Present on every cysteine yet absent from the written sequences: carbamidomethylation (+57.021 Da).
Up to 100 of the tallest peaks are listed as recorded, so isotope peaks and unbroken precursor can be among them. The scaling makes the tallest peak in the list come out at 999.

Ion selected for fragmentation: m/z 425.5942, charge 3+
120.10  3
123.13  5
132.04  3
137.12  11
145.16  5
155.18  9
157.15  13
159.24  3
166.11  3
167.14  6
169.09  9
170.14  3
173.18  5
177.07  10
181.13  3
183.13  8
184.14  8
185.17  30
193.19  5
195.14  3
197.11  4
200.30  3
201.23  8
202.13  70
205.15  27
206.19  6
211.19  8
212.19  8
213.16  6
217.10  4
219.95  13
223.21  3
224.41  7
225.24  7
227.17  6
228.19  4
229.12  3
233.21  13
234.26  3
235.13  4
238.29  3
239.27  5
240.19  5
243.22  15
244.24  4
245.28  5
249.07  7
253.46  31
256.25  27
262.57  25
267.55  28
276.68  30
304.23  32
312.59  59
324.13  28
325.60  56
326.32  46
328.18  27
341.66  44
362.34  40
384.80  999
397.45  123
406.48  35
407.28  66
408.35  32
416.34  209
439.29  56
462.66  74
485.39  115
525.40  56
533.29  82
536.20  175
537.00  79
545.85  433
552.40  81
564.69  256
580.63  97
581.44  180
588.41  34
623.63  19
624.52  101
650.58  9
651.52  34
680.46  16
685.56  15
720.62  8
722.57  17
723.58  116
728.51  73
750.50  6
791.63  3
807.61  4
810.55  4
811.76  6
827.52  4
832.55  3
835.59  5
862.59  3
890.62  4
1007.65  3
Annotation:
ion	m/z
y4	525.40
y5 +V	624.52
y6 +V	723.58
y6++	362.34
y8++ +SL	462.66
b4	439.29
b5 +L	552.40
b5++	276.68
b6 +V	651.52
b6++	326.32
y10-H2O++	545.85
Peptide candidates: {"R(+10)GQSLVVWAIK(+8)": "90%"}
Theoretical neutral mass: 1273.7626 Da | Share of listed intensity explained: 24% | Backbone bonds with an ion: 5 of 10 | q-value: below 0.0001 | Precursor neutral mass: 1273.761 Da

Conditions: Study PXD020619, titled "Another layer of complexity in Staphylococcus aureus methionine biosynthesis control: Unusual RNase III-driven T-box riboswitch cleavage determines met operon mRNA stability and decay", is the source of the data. The material is from Staphylococcus aureus subsp. aureus str. Newman. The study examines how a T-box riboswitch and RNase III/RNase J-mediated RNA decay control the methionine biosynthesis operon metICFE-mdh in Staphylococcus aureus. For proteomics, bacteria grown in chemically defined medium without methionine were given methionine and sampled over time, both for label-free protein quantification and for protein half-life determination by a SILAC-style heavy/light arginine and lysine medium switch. Experimental condition: strain: Newman; material: cells; medium: chemically defined medium without methionine; treatment: methionine addition after methionine deprivation; dose: 10 mM methionine. The proteins had been digested by trypsin. Expect fragment mass errors of up to 0.5 m/z.